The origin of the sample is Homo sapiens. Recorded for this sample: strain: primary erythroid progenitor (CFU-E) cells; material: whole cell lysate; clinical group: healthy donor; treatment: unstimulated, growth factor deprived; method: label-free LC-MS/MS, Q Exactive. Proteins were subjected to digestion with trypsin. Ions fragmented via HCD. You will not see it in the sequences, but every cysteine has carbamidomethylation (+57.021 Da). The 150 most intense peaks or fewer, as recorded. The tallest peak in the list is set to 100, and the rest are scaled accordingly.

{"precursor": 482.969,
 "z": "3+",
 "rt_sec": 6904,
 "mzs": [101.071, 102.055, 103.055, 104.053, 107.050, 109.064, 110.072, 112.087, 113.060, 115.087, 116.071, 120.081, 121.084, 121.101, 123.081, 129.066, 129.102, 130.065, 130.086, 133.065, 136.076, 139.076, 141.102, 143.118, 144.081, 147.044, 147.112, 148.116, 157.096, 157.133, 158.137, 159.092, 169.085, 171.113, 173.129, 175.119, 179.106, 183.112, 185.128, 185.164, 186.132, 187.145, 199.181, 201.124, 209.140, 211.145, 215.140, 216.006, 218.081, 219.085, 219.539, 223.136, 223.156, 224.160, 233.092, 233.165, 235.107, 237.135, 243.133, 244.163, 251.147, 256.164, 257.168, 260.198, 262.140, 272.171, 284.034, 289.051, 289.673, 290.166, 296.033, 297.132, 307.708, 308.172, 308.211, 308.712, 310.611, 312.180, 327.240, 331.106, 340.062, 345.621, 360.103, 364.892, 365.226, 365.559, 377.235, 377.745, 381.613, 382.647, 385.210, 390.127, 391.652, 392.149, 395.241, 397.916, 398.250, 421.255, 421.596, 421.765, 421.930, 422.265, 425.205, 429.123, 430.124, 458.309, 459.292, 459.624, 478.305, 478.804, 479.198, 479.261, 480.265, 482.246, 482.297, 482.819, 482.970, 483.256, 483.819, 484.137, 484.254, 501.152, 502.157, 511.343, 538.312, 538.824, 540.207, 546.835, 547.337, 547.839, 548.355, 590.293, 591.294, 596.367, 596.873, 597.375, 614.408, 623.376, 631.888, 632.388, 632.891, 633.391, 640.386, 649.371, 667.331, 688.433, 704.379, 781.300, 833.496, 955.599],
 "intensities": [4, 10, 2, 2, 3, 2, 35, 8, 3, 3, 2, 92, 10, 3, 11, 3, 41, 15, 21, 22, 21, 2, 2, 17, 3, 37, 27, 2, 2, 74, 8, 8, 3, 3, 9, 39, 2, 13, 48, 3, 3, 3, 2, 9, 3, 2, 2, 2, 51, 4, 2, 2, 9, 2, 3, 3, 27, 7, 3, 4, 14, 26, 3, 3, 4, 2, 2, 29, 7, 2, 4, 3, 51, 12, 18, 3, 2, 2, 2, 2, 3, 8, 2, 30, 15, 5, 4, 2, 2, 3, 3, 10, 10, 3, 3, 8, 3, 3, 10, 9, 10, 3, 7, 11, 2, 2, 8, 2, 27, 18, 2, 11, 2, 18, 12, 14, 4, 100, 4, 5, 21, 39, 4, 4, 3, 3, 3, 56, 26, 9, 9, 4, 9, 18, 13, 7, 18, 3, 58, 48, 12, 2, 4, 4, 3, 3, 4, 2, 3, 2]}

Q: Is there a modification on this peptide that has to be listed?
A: No, none.

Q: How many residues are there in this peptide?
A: A total of 13 residues.

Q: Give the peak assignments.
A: 110.072 -> immonium H, 112.087 -> immonium R-NH3, 157.133 -> a2, 158.137 -> a2 13C, 175.119 -> y1, 185.128 -> b2, 186.132 -> b2 13C, 256.164 -> b3, 257.168 -> b3 13C, 307.708 -> y5²⁺, 308.172 -> internal AVH, 308.211 -> y5²⁺ 13C, 308.712 -> y5²⁺ 13C2, 397.916 -> y10³⁺, 398.250 -> y10³⁺ 13C, 421.255 -> internal LAVH, 421.596 -> y11³⁺, 421.765 -> y7²⁺, 421.930 -> y11³⁺ 13C, 422.265 -> y11³⁺ 13C2, 459.292 -> y12³⁺, 459.624 -> y12³⁺ 13C, 478.305 -> y8²⁺, 478.804 -> y8²⁺ 13C, 479.261 -> internal HLLD, 480.265 -> internal HLLD 13C, 482.970 -> precursor³⁺, 546.835 -> y9²⁺, 547.337 -> y9²⁺ 13C, 547.839 -> y9²⁺ 13C2, 596.367 -> y10²⁺, 596.873 -> y10²⁺ 13C, 597.375 -> y10²⁺ 13C2, 614.408 -> y5, 623.376 -> y11-NH3²⁺, 631.888 -> y11²⁺, 632.388 -> y11²⁺ 13C, 632.891 -> y11²⁺ 13C2, 633.391 -> y11²⁺ 13C3, 688.433 -> y12²⁺, 955.599 -> y8

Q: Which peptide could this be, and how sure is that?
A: ALAVHLLDLGLRR
Confidence: very high, 99%